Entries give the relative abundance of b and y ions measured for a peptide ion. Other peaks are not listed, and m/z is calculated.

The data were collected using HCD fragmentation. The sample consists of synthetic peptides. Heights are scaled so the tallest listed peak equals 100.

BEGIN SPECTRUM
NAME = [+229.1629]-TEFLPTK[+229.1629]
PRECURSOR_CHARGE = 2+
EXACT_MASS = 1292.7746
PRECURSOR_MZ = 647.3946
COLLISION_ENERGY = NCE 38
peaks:
963.571(5)[y6] 918.513(2)[b6] 834.529(8)[y5] 817.466(1)[b5] 720.413(41)[b4] 687.460(15)[y4] 607.329(53)[b3] 574.376(100)[y3] 477.323(7)[y2] 460.260(42)[b2]
376.276(25)[y1] 331.218(17)[b1]
END SPECTRUM

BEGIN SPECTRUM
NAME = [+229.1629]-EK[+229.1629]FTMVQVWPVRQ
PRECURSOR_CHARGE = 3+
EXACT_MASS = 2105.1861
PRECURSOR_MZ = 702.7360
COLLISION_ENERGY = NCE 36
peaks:
1243.662(5)[y10] 1142.614(5)[y9] 1011.573(9)[y8] 912.505(32)[y7] 902.515(5)[b11^2+] 874.498(14)[y12^2+] 852.981(9)[b10^2+] 804.455(9)[b9^2+] 784.446(23)[y6] 711.415(55)[b8^2+]
685.378(32)[y5] 661.881(100)[b7^2+] 597.852(45)[b6^2+] 548.317(50)[b5^2+] 499.299(41)[y4] 482.797(41)[b4^2+] 432.273(9)[b3^2+] 359.213(9)[b1] 358.739(9)[b2^2+] 303.178(5)[y2]
147.076(18)[y1]
END SPECTRUM

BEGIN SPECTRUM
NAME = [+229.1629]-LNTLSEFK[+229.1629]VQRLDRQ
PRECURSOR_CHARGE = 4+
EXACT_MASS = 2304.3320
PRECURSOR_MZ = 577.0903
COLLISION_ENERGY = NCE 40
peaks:
982.050(12)[y14^2+] 925.028(9)[y13^2+] 887.504(15)[b6] 874.504(9)[y12^2+] 817.962(18)[y11^2+] 774.446(6)[y10^2+] 758.461(12)[b5] 745.953(3)[b9^2+] 709.925(9)[y9^2+] 696.419(12)[b8^2+]
687.390(6)[y5] 671.429(15)[b4] 668.395(15)[b13^3+] 655.036(18)[y14^3+] 636.391(6)[y8^2+] 617.021(6)[y13^3+] 592.357(6)[b11^3+] 583.339(6)[y12^3+] 558.345(100)[b3] 545.644(6)[y11^3+]
531.289(15)[y4] 473.619(24)[y9^3+] 457.297(67)[b2] 418.204(9)[y3] 408.228(3)[y6^2+] 344.198(3)[y5^2+] 343.254(36)[b1] 303.178(76)[y2] 147.076(6)[y1]
END SPECTRUM

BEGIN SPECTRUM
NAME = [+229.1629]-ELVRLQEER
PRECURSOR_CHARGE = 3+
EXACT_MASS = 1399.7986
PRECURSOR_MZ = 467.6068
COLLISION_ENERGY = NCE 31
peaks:
674.347(20)[y5] 613.851(41)[b8^2+] 571.365(15)[b3] 561.263(18)[y4] 549.329(77)[b7^2+] 521.804(16)[y8^2+] 484.808(18)[b6^2+] 472.297(35)[b2] 465.262(3)[y7^2+] 433.204(15)[y3]
420.779(5)[b5^2+] 415.728(2)[y6^2+] 364.237(29)[b4^2+] 359.213(20)[b1] 337.677(4)[y5^2+] 304.162(100)[y2] 281.135(1)[y4^2+] 175.119(71)[y1]
END SPECTRUM